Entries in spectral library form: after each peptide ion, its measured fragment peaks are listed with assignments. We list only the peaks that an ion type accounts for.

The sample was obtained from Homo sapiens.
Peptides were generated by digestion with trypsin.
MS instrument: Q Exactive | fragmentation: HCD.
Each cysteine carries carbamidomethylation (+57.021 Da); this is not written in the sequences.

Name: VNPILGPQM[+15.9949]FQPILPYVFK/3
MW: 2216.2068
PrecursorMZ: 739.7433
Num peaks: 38
101.071 31 immonium Q
120.081 83 immonium F
129.102 13 y1-H2O
136.076 7 immonium Y
147.112 19 y1
183.149 80 int PI-CO
186.123 14 a2
197.092 24 b2-NH3
211.144 72 int PI
214.118 90 b2
226.117 19 int PQ
233.127 11 int PY-CO
261.122 31 int PY
276.133 12 int FQ
283.139 10 int GPQ
294.180 30 y2
295.109 9 int M[+15.9949]F
311.171 23 b3
324.228 33 int PIL
325.186 11 int NPI
360.191 27 int PYV
373.154 10 int PQM[+15.9949]
393.249 11 y3
396.260 12 a4
423.170 8 int QM[+15.9949]F
424.258 19 b4
430.171 21 int GPQM[+15.9949]
438.269 7 int NPIL
507.258 7 int PYVF
520.312 13 b5-NH3
537.337 9 b5
606.359 14 int PILGPQ
648.283 7 int PQM[+15.9949]FQ
653.363 96 y5
683.408 11 int PILPYV
766.449 26 y6
976.584 100 y8
1087.616 8 y9-NH3
Est. probability: 99%